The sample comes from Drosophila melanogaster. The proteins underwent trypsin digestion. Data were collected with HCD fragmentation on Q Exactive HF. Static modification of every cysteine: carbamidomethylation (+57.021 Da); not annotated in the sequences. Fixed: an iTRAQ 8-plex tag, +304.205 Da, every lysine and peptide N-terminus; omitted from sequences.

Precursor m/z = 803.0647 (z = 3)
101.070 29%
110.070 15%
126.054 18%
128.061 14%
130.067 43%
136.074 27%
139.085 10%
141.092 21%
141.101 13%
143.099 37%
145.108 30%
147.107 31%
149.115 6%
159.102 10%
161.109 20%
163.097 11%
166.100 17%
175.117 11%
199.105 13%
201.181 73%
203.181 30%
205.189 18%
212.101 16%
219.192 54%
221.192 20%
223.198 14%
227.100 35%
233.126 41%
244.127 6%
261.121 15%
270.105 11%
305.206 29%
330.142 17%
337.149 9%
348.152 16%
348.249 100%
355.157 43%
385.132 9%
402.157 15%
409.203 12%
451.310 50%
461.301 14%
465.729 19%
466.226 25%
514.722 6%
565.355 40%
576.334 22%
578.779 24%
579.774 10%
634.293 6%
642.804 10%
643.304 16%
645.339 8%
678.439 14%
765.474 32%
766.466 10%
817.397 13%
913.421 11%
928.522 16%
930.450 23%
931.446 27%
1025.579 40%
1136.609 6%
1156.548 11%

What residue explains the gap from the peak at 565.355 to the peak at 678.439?
The step is 113.084; leucine or isoleucine (L/I) has residue mass 113.084 and matches it.

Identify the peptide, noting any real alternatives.
1. RDS[Phospho]GNNPEQPYSLNK 99%

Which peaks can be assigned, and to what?
451.310 → y1
355.157 → int. PEQ
1025.579 → y6
565.355 → y2
765.474 → y4
101.070 → immonium Q
136.074 → immonium Y
578.779 → b8-H3PO4++
930.450 → b6-H3PO4
576.334 → b2
465.729 → b6-H3PO4++
330.142 → int. PYS-H2O
643.304 → b9-H3PO4++ isotope
928.522 → y5
348.152 → int. PYS
678.439 → y3
1156.548 → b8-H3PO4
642.804 → b9-H3PO4++
337.149 → int. PEQ-H2O
1136.609 → y7-NH3
514.722 → b6++

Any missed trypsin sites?
missed=1; after R1.

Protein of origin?
Isoform B of Microtubule-associated protein Jupiter (Jupiter, Q9I7K0-3), residues 70 to 84.

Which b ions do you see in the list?
b2 and b6.